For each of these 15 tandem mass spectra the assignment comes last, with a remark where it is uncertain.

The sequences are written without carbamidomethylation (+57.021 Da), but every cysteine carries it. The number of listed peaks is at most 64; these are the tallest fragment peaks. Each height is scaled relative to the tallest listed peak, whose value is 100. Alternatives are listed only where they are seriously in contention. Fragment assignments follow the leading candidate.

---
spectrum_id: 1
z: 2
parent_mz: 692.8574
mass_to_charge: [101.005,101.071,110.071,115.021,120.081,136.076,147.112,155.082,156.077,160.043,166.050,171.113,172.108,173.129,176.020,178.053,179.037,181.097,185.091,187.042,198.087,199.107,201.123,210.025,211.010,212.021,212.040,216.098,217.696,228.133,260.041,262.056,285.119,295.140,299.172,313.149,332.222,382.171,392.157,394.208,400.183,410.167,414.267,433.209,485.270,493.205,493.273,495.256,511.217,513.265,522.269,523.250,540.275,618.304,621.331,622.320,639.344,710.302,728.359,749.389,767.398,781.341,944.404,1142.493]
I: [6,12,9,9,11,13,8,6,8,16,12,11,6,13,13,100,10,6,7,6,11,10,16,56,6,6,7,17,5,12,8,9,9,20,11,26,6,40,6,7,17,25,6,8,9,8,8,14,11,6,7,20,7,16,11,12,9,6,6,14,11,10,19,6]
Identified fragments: 313.149 internal QPS, 410.167 b5-NH3, 523.250 b6-NH3, 295.140 internal QPS-H2O, 400.183 internal PSQS, 216.098 b2, 201.123 y2-H2O, 618.304 y6, 749.389 b8-H2O, 101.071 a1, 622.320 b7-NH3, 767.398 b8, 621.331 b7-H2O, 198.087 b2-H2O, 639.344 b7, 522.269 b6-H2O, 540.275 b6, 513.265 internal PSQSL, 728.359 y7-H2O
Assignment: QSGPGLVQPSQSLS
Confidence in the match: highly likely, 90%
Not ruled out: none close
Theoretical neutral mass: 1383.6994 Da; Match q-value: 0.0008; Order taken from the database: Q1-S2, G3-L6, P9-S14

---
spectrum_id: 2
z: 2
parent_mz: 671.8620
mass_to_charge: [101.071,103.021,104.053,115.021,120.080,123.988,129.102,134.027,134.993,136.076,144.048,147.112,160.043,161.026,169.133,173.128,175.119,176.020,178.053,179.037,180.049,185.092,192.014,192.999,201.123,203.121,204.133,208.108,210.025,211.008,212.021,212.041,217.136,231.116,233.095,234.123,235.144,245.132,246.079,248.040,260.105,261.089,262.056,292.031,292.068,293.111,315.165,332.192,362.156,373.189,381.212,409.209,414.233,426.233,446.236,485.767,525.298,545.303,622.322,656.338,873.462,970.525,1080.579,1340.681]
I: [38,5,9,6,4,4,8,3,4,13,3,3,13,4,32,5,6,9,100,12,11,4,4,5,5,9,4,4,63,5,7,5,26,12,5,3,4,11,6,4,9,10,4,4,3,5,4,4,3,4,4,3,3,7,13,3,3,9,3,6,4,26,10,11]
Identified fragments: 101.071 imm Q, 217.136 a2, 970.525 y9, 446.236 y4, 245.132 b2, 1080.579 y10-H2O, 104.053 imm M, 545.303 y5, 129.102 y1-H2O, 426.233 internal QPSL, 656.338 y6-NH3, 204.133 y2, 332.192 y3, 373.189 b3, 315.165 y3-NH3, 485.767 y9 2+, 525.298 internal PSLQV, 147.112 y1
Assignment: LMQPSLQVNQGK
Confidence in the match: almost certain, 99%
Not ruled out: none close
Theoretical neutral mass: 1341.7075 Da; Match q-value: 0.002; From protein: Glutathione S-transferase LANCL1 (Lancl1, O89112); Order taken from the database: L1-M2, P4-Q7

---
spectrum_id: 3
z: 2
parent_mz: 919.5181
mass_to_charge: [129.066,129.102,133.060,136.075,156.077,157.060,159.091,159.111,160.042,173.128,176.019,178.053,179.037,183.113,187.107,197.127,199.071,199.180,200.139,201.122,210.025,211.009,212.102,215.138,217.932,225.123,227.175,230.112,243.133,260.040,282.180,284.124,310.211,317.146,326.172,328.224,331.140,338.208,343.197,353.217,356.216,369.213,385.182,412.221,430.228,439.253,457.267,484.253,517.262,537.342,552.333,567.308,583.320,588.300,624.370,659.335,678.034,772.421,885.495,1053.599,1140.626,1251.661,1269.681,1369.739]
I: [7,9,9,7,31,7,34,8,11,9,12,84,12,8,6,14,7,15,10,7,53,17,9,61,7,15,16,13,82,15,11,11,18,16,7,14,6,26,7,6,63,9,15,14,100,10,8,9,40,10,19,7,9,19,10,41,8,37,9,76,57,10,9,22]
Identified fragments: 430.228 y4, 243.133 b2, 1053.599 y11, 356.216 b3, 215.138 a2, 1140.626 y12, 659.335 y7, 517.262 y5, 772.421 y8, 338.208 b3-H2O, 1369.739 y14, 552.333 b5-H2O, 588.300 y6, 227.175 internal IL, 317.146 internal TQS, 225.123 b2-H2O, 199.180 internal IL-CO, 412.221 y4-H2O, 328.224 a3, 230.112 internal TQ, 284.124 internal PGE, 282.180 internal PAI, 537.342 internal PAIIAA, 1251.661 y13-NH3, 885.495 y9, 212.102 internal TQ-H2O, 369.213 internal SPAI, 129.102 y1-H2O, 343.197 internal LTQ
Assignment: EILLTQSPAIIAASPGEK
Confidence in the match: almost certain, 99%
Not ruled out: none close
Theoretical neutral mass: 1837.0197 Da; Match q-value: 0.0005; From protein: Immunoglobulin kappa chain variable 4-90 (Igkv4-90, A0A075B5L3); Order taken from the database: E1-I2, T5-Q6, P8-A9, P15-K18

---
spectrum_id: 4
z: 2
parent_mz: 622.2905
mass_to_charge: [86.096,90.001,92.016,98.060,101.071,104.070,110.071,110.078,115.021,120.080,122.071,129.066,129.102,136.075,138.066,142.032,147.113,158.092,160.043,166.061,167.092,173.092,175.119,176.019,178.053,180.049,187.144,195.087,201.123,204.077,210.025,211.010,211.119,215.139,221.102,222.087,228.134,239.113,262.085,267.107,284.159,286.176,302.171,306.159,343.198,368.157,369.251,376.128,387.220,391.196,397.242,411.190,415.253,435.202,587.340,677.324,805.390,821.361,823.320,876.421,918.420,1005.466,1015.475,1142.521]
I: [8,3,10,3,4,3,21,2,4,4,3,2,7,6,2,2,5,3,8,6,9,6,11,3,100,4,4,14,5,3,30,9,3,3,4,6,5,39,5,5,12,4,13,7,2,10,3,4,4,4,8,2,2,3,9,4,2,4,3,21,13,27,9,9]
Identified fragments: 239.113 b2, 1005.466 y8, 110.071 imm H, 876.421 y7, 175.119 y1, 368.157 b3, 1142.521 y9, 86.096 imm L/I, 306.159 y2, 101.071 imm Q, 677.324 y5, 221.102 b2-H2O, 211.119 a2, 435.202 y3, 158.092 y1-NH3, 805.390 y6
Assignment: THEAQIQ(+0.98)EMR
Confidence in the match: highly likely, 90%
Not ruled out: THEAQ(+0.98)IQEMR [less likely, 5%]
The doubt is over which residue is modified.
Theoretical neutral mass: 1242.5663 Da; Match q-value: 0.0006; From protein: Myosin-9 (Myh9, Q8VDD5); Order taken from the database: I6-Q7

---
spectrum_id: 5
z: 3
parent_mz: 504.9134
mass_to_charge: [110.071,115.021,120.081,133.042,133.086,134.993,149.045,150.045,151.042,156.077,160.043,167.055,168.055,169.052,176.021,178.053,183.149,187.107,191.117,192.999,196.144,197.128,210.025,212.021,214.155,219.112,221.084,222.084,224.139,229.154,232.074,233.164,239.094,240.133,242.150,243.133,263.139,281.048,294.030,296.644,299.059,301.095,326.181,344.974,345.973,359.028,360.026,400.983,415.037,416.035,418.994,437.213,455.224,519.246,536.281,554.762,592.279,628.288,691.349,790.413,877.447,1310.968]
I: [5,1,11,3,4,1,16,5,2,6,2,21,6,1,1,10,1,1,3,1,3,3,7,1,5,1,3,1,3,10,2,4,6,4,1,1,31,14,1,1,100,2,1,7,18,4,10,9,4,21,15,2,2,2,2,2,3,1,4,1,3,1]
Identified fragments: 120.081 imm F, 156.077 y1, 110.071 imm H, 691.349 y6, 240.133 b3-H2O, 592.279 y5, 877.447 y8, 133.042 imm C(cam), 455.224 y4, 554.762 y10 2+, 437.213 y4-H2O, 519.246 y9 2+, 219.112 y4-H2O 2+, 326.181 y3, 790.413 y7, 296.644 y5 2+, 628.288 y11 2+
Assignment: GSLFACSVVHEGLH
Confidence in the match: highly likely, 90%
Not ruled out: none close
Theoretical neutral mass: 1511.7191 Da; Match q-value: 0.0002; Order taken from the database: G1-L3, G12-L13

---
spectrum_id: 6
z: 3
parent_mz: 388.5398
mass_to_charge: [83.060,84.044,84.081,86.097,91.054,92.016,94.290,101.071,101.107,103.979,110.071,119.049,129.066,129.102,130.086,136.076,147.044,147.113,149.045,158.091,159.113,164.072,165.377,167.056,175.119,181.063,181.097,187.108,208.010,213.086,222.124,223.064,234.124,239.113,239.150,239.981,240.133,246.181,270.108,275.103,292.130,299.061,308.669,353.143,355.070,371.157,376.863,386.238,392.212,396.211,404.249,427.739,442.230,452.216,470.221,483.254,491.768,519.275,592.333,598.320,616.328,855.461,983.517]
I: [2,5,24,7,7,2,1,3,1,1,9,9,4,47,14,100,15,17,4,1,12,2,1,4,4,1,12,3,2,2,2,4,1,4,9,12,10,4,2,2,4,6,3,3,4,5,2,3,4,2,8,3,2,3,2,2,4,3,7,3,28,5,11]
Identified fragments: 136.076 imm Y, 129.102 y1-H2O, 616.328 y6, 84.081 imm K-NH3, 147.113 y1, 130.086 y1-NH3, 983.517 y9-NH3, 404.249 y4, 855.461 y8-NH3, 84.044 imm Q-NH3, 371.157 internal PDGT, 246.181 y2, 292.130 b2, 491.768 y9-H2O 2+, 386.238 y4-H2O, 519.275 y5, 598.320 y6-H2O, 308.669 y6 2+, 101.071 imm Q, 427.739 y8-H2O 2+, 213.086 internal PD, 275.103 b2-NH3, 270.108 internal PDG, 470.221 internal PDGTV, 101.107 imm K
Assignment: YQQKPDGTVK
Confidence in the match: almost certain, 99%
Not ruled out: none close
Theoretical neutral mass: 1162.5982 Da; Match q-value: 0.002; Order taken from the database: Y1-Q2, Q3-K4, G7-T8

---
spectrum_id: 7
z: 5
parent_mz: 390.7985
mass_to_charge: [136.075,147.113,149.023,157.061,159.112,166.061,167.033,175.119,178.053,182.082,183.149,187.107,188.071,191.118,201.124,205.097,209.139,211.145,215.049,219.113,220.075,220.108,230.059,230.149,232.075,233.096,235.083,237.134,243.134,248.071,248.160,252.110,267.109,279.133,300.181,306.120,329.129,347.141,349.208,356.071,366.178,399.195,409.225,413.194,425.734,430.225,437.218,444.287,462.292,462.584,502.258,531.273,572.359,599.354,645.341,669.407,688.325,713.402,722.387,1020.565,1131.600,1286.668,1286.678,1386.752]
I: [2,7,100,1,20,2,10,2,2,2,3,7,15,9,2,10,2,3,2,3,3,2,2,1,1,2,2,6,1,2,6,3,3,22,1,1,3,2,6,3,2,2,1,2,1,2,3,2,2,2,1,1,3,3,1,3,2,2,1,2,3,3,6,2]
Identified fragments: 191.118 a2, 147.113 y1, 349.208 y3, 248.160 y2, 1131.600 y10-H2O, 599.354 y5, 219.113 b2, 1286.668 y11, 413.194 b11 3+, 713.402 y6, 1020.565 y9, 444.287 y4-H2O, 462.584 y12 3+, 462.292 y4, 425.734 y7 2+, 300.181 y5 2+, 230.149 y2-H2O
Assignment: FACSVVHEGLHNHLTTK
Confidence in the match: almost certain, 99%
Not ruled out: none close
Theoretical neutral mass: 1948.9578 Da; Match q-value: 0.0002; Order taken from the database: F1-A2, C3-V5, H7-E8, G9-L10

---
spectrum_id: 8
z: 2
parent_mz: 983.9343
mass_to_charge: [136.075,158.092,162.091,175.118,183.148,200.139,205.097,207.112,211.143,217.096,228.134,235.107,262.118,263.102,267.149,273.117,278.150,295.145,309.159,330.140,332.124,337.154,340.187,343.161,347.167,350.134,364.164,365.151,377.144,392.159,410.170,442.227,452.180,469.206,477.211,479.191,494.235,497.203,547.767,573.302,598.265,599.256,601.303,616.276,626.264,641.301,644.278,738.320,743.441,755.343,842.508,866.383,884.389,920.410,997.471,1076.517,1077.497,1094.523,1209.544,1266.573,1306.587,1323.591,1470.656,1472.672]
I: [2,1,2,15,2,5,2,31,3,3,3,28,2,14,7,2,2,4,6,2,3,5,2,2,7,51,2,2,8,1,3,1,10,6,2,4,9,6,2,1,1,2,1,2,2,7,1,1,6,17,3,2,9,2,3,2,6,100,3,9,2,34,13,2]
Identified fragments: 1094.523 y9, 350.134 b3, 1323.591 y12, 207.112 a2, 235.107 b2, 755.343 y6, 175.118 y1, 263.102 internal FD, 1470.656 y13, 884.389 y7, 494.235 y4, 1266.573 y11, 377.144 internal FGGD, 267.149 internal FF-CO, 347.167 y3, 641.301 y5, 1077.497 y9-NH3, 497.203 b4, 469.206 a4, 295.145 internal FF, 479.191 b4-H2O, 1209.544 y10, 410.170 internal FDF, 997.471 y8, 332.124 b3-H2O, 217.096 b2-H2O, 211.143 internal PL, 183.148 internal PL-CO, 1076.517 y9-H2O, 626.264 b5-H2O, 340.187 internal PLE, 330.140 y3-NH3, 262.118 internal NF, 547.767 y9 2+, 205.097 internal FG, 477.211 y4-NH3, 866.383 y7-H2O, 273.117 y2-NH3, 158.092 y1-NH3, 738.320 y6-NH3
Assignment: SFDFFGGDPLENFFGDR
Confidence in the match: almost certain, 99%
Not ruled out: none close
Theoretical neutral mass: 1965.8533 Da; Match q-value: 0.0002; From protein: DnaJ homolog subfamily B member 3 (Dnajb3, O35723); Order taken from the database: S1-F2, G15-D16

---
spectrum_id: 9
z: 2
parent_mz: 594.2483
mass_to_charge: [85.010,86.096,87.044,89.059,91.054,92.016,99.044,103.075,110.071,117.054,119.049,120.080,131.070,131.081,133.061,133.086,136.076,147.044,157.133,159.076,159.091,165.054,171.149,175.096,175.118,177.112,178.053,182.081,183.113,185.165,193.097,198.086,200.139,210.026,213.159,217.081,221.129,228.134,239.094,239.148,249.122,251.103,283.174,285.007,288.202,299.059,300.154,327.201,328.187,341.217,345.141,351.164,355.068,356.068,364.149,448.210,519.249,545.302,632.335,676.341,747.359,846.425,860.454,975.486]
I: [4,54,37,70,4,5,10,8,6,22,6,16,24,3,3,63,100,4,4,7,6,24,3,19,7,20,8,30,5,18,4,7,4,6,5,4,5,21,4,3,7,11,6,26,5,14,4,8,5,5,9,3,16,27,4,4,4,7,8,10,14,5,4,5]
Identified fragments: 136.076 imm Y, 182.081 y1, 120.080 imm F, 345.141 y2, 198.086 b3-H2O, 159.076 b2, 131.081 a2
Assignment: ASGYTFTDYY
Confidence in the match: less likely, 35%
Not ruled out: none close

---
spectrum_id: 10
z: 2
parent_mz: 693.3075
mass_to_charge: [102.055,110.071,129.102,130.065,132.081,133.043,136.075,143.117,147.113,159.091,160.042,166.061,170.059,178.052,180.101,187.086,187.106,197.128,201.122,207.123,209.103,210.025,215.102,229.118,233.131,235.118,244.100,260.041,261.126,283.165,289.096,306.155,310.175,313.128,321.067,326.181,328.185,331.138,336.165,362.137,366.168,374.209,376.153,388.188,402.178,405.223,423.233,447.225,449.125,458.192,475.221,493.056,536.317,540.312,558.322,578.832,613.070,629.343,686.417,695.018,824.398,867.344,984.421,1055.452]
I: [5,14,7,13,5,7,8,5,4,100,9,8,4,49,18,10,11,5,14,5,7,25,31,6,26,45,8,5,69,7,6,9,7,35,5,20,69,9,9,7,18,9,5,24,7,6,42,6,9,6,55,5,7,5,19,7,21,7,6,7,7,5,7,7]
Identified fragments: 159.091 imm W, 423.233 y4, 313.128 b3-H2O, 326.181 y3, 110.071 imm H, 306.155 internal PHA, 449.125 internal CCQ, 331.138 b3, 133.043 imm C(cam), 536.317 y5, 402.178 b4, 824.398 y7, 405.223 y4-H2O
Assignment: GSWACCQLPHAV
Confidence in the match: almost certain, 99%
Not ruled out: none close
Theoretical neutral mass: 1384.6016 Da; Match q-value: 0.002; From protein: Progranulin (Grn, P28798); Order taken from the database: G1-W3, C6-Q7, H10-V12

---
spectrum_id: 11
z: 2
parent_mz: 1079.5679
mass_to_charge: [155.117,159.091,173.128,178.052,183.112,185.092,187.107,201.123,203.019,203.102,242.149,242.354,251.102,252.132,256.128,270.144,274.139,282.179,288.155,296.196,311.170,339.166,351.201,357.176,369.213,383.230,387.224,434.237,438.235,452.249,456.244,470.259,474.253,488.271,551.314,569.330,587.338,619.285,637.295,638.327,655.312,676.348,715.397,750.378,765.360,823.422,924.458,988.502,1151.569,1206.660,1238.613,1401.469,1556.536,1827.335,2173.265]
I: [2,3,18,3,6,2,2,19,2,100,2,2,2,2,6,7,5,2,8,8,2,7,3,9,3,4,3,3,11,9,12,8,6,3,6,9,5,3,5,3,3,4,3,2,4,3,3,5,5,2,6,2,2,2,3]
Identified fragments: 203.102 y2, 201.123 b2, 173.128 a2, 456.244 b5-H2O, 357.176 b4-H2O, 569.330 b6-H2O, 288.155 b3, 270.144 b3-H2O, 256.128 internal VSS-H2O, 183.112 b2-H2O, 474.253 b5, 274.139 internal VSS, 587.338 b6, 988.502 b10-H2O, 1151.569 b11-H2O, 715.397 b7, 387.224 internal SSVL, 187.107 internal VS, 251.102 internal YS, 185.092 y2-H2O, 242.149 internal LQ
Assignment: TVSSVLQSGFYSLSSLVTVPS
Confidence in the match: highly likely, 90%
Not ruled out: none close
Theoretical neutral mass: 2157.1205 Da; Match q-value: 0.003; Order taken from the database: T1-V2, S4-V5, S8-V19, P20-S21

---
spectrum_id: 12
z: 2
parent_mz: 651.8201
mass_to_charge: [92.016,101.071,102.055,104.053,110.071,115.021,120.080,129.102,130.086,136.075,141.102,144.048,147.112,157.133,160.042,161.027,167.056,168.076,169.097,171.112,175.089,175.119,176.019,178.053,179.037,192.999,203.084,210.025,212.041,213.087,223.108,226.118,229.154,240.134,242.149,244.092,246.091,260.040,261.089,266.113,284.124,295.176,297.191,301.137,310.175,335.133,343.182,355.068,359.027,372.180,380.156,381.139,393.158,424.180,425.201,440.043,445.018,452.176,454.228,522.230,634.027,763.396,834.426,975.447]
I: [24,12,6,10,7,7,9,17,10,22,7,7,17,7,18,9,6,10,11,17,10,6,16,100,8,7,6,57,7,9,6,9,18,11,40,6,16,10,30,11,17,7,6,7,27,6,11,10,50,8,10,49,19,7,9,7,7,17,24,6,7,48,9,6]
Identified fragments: 381.139 b4-NH3, 763.396 y7, 242.149 internal GAL, 310.175 y2, 454.228 internal PGALD, 136.075 imm Y, 452.176 b5-NH3, 147.112 y1, 284.124 internal PDA, 129.102 y1-H2O, 101.071 a1, 240.134 internal AAP, 266.113 b3-NH3, 130.086 y1-NH3, 380.156 b4-H2O, 168.076 b2-H2O, 834.426 y8, 226.118 internal APG, 425.201 y3, 975.447 b11-H2O, 522.230 b6-H2O
Assignment: QGPDAAPGALDYK
Confidence in the match: highly likely, 90%
Not ruled out: none close
Theoretical neutral mass: 1301.6252 Da; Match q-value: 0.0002; From protein: Alpha-actinin-4 (Actn4, P57780); Order taken from the database: Q1-A5, P7-L10

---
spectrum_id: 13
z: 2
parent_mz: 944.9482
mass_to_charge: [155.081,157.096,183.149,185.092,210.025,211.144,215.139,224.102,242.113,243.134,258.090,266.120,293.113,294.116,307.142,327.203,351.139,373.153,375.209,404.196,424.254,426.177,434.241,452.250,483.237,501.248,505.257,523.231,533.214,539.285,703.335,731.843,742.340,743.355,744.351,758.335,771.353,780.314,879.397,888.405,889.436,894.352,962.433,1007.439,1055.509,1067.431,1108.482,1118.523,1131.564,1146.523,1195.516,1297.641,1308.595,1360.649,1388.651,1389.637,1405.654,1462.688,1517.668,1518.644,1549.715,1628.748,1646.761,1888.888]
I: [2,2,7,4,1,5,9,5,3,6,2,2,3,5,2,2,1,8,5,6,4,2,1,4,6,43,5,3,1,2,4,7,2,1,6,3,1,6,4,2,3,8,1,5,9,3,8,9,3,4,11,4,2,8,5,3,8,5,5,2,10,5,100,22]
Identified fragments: no ion series assigned
Assignment: unidentified

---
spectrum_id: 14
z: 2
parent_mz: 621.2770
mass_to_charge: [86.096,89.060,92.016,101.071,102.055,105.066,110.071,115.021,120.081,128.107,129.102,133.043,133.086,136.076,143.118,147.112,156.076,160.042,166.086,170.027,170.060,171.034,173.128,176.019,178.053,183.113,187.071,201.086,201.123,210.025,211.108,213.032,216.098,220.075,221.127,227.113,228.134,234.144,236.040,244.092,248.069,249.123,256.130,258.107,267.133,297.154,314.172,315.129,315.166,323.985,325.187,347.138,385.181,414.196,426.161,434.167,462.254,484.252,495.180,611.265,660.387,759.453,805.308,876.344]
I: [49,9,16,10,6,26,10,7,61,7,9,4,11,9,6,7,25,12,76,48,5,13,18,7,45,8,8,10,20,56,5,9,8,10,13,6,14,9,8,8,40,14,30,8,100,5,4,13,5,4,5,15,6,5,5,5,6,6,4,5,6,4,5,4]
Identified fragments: 267.133 y2, 166.086 y1, 120.081 imm F, 248.069 b2, 347.138 b3, 249.123 y2-H2O, 315.129 internal GGEA, 220.075 a2, 101.071 imm Q, 258.107 internal GEA, 244.092 internal GGE, 102.055 imm E, 434.167 b4, 805.308 b8, 297.154 internal VSQ-H2O, 315.166 internal VSQ, 876.344 b9, 133.043 imm C(cam)
Assignment: SCVSQGGEAVTF
Confidence in the match: almost certain, 99%
Not ruled out: none close
Theoretical neutral mass: 1240.5394 Da; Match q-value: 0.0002; From protein: Testis-expressed protein 101 (Tex101, Q9JMI7); Order taken from the database: S1-C2, Q5-E8

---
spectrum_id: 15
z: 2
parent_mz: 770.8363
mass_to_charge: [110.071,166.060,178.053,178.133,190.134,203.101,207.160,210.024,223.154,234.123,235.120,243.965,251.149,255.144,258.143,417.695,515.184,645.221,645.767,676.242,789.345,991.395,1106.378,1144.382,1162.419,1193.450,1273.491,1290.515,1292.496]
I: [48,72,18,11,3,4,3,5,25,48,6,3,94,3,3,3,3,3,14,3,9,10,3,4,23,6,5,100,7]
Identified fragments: 1290.515 y11, 251.149 b2, 110.071 imm H, 223.154 a2, 645.767 y11 2+, 991.395 y8, 1193.450 y10, 1273.491 y11-NH3, 258.143 y2-NH3
Assignment: IHPSDSDTNYNQK + a sodium ion in place of a proton (+21.982 Da) (site open)
Confidence in the match: about even, 40%
Not ruled out: none close

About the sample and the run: The sample derives from Mus musculus. The study examines how loss of the IQ-motif protein IQCN causes sperm head defects and fertilization failure. Calmodulin was immunoprecipitated from testes of wild-type and Iqcn knockout mice (two per group) and co-precipitated proteins were quantified label-free by LC-MS to find calmodulin-binding proteins altered by IQCN loss. Peptides were produced with trypsin as the protease. Instrument: Q Exactive HF. Multiply charged fragments may be listed at their singly charged m/z, since the data were charge-deconvoluted.